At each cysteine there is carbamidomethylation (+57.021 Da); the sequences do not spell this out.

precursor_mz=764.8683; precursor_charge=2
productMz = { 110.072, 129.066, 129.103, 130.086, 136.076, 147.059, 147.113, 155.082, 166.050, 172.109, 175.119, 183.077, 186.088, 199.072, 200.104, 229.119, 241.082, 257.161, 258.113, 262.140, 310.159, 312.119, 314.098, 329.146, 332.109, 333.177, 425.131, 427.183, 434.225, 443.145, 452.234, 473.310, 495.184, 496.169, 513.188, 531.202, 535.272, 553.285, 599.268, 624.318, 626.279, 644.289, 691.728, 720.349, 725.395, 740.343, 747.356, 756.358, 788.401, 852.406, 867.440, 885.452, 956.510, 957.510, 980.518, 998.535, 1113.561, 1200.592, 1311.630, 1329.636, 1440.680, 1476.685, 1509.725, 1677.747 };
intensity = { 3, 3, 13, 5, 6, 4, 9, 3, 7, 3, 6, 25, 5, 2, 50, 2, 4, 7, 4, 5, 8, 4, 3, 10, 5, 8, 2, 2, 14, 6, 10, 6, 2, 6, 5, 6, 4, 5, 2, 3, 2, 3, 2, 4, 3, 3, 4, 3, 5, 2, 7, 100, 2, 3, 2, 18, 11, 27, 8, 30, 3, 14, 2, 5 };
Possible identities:
1) AQESDLPK[Biotin]TADK [90%]
Molecular formula: C64H105N17O24S; Precursor mass error: -1.2 ppm; Share of listed intensity explained: 75%; Bonds covered: 10 of 11; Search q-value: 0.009; From protein: 26S proteasome regulatory subunit RPN1 (SMACR_04798, A0A8S9A7L0); Location: 2-13; Protein's organism: Sordaria macrospora; Residues the ladder does not order: A1-Q2
Fragment annotation:
885.452  y6
200.104  b2
1329.636  y10
1200.592  y9
183.077  b2-NH3
998.535  y7
434.225  y4
129.103  y1-H2O
1113.561  y8
452.234  internal-PK[Biotin]
329.146  b3
147.113  y1
1311.630  y10-H2O
333.177  y3
867.440  y6-H2O
531.202  b5
262.140  y2
788.401  y5
553.285  internal-PK[Biotin]T
130.086  y1-NH3
332.109  internal-ESD
720.349  y11-H2O++
312.119  b3-NH3
535.272  internal-PK[Biotin]T-H2O
172.109  a2
1440.680  y11-NH3
644.289  b6
314.098  internal-ESD-H2O
756.358  precursor-NH3++
624.318  internal-PK[Biotin]TA
229.119  internal-DL
626.279  b6-H2O
980.518  y7-H2O

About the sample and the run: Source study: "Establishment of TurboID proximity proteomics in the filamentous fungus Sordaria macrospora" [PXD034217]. Sampled organism(s): Sordaria macrospora. Experimental condition: material: mycelium; medium: Sordaria Westergaard's medium with 50 nM biotin and 40 mg/L arginine; time: 4 days growth; treatment: biotin boost 10 µM, 30 min; extract: biotin affinity purification (Strep-Tactin). The proteins were cleaved with trypsin. Measurements were performed with Q Exactive HF as the instrument. Where isotope peaks gave a fragment's charge, it was converted to its singly charged m/z.